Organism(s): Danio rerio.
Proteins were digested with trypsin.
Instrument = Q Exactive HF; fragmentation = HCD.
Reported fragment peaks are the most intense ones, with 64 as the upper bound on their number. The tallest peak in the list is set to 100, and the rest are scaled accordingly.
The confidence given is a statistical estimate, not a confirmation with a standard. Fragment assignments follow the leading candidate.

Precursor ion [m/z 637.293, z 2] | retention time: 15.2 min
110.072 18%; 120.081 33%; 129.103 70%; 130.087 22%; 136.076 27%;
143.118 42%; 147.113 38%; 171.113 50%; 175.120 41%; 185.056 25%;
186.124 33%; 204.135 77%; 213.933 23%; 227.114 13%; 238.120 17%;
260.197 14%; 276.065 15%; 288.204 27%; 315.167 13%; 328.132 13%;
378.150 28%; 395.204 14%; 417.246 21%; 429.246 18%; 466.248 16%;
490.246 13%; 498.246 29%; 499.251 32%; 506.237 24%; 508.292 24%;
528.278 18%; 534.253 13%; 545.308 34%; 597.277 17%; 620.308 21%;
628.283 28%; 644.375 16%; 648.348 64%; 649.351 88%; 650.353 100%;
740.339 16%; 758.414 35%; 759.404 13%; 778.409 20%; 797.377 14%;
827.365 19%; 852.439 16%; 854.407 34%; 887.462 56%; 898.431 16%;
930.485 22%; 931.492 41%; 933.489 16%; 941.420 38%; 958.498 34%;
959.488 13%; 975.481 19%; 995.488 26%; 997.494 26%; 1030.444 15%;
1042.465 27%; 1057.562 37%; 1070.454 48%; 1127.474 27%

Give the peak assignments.
147.113 (y1 +K) | 204.135 (y2 +G) | 534.253 (y5 +SNE) | 1030.444 (y9) | 506.237 (b4) | 740.339 (b6 +SF) | 827.365 (b7 +S) | 941.420 (b8 +N) | 1070.454 (b9 +E) | 1127.474 (b10 +G) | 129.103 (y1-18) | 130.087 (y1-17) | 186.124 (y2-18) | 315.167 (y3-18) | 227.114 (b2-17) | 1042.465 (a9) | 120.081 (imm. F)

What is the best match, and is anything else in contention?
SRFDSFSNEGK (99%)

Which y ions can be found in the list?
y1, y2, y5 and y9.

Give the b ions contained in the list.
b4, b6, b7, b8, b9 and b10.

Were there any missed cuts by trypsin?
It contains 1, located after R2.

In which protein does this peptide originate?
Calreticulin (calr3a, Q6PE26), residues 79 to 89.